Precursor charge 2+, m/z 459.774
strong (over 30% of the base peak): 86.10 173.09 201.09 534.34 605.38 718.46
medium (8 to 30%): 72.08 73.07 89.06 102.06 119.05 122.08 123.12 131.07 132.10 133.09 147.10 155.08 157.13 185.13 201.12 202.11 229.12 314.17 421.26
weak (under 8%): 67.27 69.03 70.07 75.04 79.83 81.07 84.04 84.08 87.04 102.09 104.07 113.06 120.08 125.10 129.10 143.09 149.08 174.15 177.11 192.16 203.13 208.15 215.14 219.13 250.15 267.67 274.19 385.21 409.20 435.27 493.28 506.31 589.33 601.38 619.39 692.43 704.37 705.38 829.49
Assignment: AELAIFRV (0.99)
Modified residues: none
Formula: C43H71N11O11
Monoisotopic mass: 917.5335 Da
Matched intensity: 64%
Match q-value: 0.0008
Observed mass: 917.533 Da
Peak labels:
V immonium	72.08
E-H2O immonium	84.04
L/I immonium	86.10
E immonium	102.06
F immonium	120.08
internal LA-CO	157.13
a2	173.09
internal LA	185.13
b2	201.09
y4^2	267.67
y2	274.19
b3	314.17
b4	385.21
y3	421.26
y4	534.34
y5	605.38
y6	718.46
y7-H2O	829.49

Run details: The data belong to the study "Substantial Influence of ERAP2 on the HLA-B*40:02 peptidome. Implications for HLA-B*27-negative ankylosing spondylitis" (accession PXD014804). In terms of species, the sample is from Homo sapiens. These peptides were analyzed without prior protease digestion. Tandem mass spectra were obtained on Q Exactive by means of HCD fragmentation.